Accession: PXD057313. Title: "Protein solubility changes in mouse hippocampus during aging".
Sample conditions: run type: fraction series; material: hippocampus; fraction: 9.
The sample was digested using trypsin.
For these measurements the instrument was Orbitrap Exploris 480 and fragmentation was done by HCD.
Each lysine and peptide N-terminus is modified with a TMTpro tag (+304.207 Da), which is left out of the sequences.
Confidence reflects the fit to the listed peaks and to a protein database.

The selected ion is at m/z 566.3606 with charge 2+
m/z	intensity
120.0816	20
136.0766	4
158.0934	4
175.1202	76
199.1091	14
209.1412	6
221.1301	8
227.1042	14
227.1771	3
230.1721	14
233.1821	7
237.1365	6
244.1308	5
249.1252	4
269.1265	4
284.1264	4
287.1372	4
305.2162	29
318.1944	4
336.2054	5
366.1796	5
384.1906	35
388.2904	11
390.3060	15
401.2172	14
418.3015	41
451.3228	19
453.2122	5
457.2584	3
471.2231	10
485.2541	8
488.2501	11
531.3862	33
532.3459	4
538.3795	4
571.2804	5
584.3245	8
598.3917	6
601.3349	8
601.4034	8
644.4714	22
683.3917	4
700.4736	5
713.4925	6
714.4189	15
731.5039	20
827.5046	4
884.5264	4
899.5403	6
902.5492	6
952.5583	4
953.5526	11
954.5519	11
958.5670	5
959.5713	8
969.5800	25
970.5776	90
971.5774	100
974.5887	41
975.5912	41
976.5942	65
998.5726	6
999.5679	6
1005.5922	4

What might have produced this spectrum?
ILLSPER - fairly high; alternatively LLLSPER - very low

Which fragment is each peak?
[(158.0934, "y1-NH3"), (175.1202, "y1"), (287.1372, "y2-NH3"), (305.2162, "intact tag"), (384.1906, "y3-NH3"), (390.3060, "a1"), (401.2172, "y3"), (418.3015, "b1"), (471.2231, "y4-NH3"), (488.2501, "y4"), (531.3862, "b2"), (601.3349, "y5"), (644.4714, "b3"), (713.4925, "b4-H2O"), (714.4189, "y6"), (731.5039, "b4")]

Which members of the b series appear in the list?
b1, b2, b3 and b4.

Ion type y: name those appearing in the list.
y1, y3, y4, y5 and y6.

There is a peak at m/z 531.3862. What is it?
m/z 531.3862 = b2; the first 2 residues (IL), charge 1+.